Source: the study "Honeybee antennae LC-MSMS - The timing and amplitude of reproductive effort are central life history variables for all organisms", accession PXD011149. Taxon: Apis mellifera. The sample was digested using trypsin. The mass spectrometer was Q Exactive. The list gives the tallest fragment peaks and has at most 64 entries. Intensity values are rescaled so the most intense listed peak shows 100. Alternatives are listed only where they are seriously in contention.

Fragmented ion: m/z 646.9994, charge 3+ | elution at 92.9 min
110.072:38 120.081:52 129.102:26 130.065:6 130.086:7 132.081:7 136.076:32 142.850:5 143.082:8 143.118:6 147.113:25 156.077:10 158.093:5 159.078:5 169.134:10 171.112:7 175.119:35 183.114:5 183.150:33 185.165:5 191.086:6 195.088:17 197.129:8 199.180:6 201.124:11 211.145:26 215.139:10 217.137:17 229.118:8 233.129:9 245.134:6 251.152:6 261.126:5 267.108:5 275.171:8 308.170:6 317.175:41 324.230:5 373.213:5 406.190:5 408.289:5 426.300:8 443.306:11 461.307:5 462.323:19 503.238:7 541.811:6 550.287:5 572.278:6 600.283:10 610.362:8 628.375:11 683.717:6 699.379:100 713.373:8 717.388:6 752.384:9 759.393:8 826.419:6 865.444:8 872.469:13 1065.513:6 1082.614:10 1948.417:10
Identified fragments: 110.07 = immonium H | 136.08 = immonium Y | 158.09 = y1-NH3 | 175.12 = y1 | 195.09 = b2 | 308.17 = b3 | 600.28 = b5 | 699.38 = y6 | 713.37 = b6
Best match: GHIYEILNNWPEQAVR
Match confidence: 90%
PTMs: none
Formula: C88H131N25O25
Precursor error: +0.8 ppm
Cleavages seen: 6 of 15
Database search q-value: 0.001
From protein: Malic enzyme (409682, A0A7M7GSY6)